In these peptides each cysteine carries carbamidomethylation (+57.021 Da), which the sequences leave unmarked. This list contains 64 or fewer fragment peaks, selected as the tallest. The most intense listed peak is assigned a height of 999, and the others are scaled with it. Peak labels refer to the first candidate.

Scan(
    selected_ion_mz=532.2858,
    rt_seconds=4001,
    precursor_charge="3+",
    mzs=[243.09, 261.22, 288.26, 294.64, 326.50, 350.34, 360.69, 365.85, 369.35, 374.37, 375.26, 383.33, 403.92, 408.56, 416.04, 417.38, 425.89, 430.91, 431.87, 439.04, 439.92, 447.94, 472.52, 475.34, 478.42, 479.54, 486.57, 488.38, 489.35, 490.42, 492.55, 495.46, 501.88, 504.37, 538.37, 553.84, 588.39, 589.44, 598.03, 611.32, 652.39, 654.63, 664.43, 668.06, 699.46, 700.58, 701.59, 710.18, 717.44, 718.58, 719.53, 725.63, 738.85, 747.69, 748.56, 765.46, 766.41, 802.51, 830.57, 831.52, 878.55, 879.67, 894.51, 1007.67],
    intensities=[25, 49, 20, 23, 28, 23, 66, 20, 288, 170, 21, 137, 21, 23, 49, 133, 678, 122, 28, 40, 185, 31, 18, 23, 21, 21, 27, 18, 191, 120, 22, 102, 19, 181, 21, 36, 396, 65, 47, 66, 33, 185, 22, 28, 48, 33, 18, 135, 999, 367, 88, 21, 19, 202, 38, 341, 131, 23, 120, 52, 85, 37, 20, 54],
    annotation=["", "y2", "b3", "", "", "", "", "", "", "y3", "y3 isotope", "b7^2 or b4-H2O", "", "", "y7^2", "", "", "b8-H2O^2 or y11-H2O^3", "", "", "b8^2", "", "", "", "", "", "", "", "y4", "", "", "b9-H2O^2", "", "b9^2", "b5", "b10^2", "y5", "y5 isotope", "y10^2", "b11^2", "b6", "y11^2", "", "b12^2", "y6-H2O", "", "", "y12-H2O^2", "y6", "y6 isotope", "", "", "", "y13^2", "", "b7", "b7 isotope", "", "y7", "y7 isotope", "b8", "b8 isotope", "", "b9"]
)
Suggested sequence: TGEIHNLIEVDINK
ID confidence: 99%
PTMs: none; Molecular formula: C69H115N19O24; Calculated mass: 1593.8362 Da; Intensity explained: 70%; Bond coverage: 11 of 13; Protein match: ABC transporter ATP binding protein (mhp611, Q5ZZU6); Organism: Mesomycoplasma hyopneumoniae; Observed mass: 1593.836 Da

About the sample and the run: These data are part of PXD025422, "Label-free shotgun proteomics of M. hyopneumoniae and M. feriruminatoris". Species in the dataset: Mesomycoplasma hyopneumoniae 232 and Mycoplasma feriruminatoris. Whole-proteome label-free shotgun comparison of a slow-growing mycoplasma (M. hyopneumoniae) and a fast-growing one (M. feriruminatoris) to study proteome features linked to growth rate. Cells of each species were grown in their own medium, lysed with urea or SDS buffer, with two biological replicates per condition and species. Washed cell pellets lysed in urea or SDS (FASP) buffer, reduced, alkylated, digested with Lys-C then trypsin, C18 desalted; nanoLC C18 120 min gradient on LTQ-Orbitrap Velos Pro, positive DDA top-20 CID. Sample details: strain: 232; material: cells; medium: Hayflick medium without glucose with 0.5% sodium pyruvate; time: 48 h growth. Protease: trypsin. Fragmentation was carried out by CID, with LTQ Orbitrap Velos as the instrument. Expect fragment mass errors of up to 0.5 m/z.